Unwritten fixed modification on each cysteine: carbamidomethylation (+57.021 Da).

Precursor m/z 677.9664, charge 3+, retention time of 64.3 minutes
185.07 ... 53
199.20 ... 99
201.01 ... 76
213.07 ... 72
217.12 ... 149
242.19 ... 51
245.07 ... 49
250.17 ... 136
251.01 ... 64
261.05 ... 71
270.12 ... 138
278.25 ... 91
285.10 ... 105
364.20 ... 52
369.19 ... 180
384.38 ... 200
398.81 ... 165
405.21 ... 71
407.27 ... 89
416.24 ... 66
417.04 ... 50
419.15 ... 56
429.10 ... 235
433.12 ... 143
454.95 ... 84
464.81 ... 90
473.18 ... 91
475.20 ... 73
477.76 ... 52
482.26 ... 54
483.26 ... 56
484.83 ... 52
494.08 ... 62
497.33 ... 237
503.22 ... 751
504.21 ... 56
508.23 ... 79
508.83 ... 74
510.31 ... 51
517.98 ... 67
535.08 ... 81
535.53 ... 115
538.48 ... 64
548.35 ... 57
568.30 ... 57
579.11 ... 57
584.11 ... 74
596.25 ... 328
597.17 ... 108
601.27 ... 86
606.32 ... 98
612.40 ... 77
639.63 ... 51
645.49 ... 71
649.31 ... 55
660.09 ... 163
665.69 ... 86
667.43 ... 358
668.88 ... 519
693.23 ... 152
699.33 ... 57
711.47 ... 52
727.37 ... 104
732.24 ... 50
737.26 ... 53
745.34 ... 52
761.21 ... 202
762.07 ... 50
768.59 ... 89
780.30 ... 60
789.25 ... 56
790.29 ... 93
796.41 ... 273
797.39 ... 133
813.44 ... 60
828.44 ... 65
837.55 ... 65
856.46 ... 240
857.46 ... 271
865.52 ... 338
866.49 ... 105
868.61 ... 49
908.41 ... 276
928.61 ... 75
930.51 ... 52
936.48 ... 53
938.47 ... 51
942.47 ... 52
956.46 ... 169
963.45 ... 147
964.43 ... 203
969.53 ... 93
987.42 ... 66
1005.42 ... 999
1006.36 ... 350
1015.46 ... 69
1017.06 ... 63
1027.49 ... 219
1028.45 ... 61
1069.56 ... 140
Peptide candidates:
  FHVIVAECAPFCQGHEM (confidence 0.99)
PTMs: only the fixed ones | Formula: C89H130N24O25S3 | Monoisotopic mass: 2030.8801 Da | Mass error: -1.3 ppm | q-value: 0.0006 | Observed mass: 2030.877 Da | Cleavage: one end was not made by the enzyme
Labelled peaks: 261.05 is y_2-H2O | 285.10 is b_2 | 398.81 is b_7^2 | 416.24 is y_3 | 473.18 is y_4 | 497.33 is b_4 | 503.22 is y_8^2 | 596.25 is b_5 | 597.17 is b_5 iso1 | 601.27 is y_5 | 667.43 is b_6 | 761.21 is y_6 | 762.07 is y_6 iso1 | 768.59 is y_13^2 | 796.41 is b_7 | 797.39 is b_7 iso1 | 865.52 is y_15-H2O^2 | 908.41 is y_7 | 938.47 is b_8-H2O | 956.46 is b_8 | 987.42 is y_8-H2O | 1005.42 is y_8 | 1006.36 is y_8 iso1 | 1027.49 is b_9 | 1028.45 is b_9 iso1

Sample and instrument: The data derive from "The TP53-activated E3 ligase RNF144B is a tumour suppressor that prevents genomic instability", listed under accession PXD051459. The material is from Mus musculus. Recorded for this sample: material: oncogene-expressing (E1A, HRas G12V) mouse embryonic fibroblasts; genotype: control shRNA (Renilla); medium: DMEM with 10% FBS. Protease: trypsin. Instrument = Orbitrap Eclipse; fragmentation = HCD. Expect fragment mass errors of up to 0.5 m/z.